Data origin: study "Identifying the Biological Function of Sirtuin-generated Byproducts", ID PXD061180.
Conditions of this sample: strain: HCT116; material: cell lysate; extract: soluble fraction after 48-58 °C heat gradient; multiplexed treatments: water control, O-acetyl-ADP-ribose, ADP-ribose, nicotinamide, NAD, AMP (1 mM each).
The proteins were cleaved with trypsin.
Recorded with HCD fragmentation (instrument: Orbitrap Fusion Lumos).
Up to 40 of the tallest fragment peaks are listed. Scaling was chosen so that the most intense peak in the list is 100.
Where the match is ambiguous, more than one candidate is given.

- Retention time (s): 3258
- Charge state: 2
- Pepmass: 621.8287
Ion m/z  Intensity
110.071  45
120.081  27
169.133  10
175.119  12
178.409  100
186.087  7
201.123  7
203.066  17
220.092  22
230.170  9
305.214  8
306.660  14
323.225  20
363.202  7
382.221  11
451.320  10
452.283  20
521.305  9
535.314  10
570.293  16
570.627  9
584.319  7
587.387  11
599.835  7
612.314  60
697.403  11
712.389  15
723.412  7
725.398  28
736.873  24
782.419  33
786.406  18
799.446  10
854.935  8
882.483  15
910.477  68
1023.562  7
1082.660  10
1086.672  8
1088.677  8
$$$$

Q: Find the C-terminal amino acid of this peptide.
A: The residue is asparagine (N).

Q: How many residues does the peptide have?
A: 8 residues in total.

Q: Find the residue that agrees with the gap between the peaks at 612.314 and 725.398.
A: They sit 113.084 apart, and that matches leucine or isoleucine (L/I) (residue mass 113.084).

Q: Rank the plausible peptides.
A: (tmtpro)-FC(cam)LGQLSN
Reliability: near certain

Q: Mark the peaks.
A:
220.09: y(2) +SN
452.28: b(1) +(tmtpro)-F
612.31: b(2) +C(cam)
725.40: b(3) +L
782.42: b(4) +G
910.48: b(5) +Q
1023.56: b(6) +L
203.07: y(2)-NH3
584.32: a(2)
697.40: a(3)
882.48: a(5)
186.09: int GQ
201.12: int LS
120.08: imm F
305.21: whole tag

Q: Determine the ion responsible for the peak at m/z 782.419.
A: The signal at m/z 782.419 corresponds to b(4), namely the first 4 residues (FCLG), charge 1+.

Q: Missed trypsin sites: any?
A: It has none.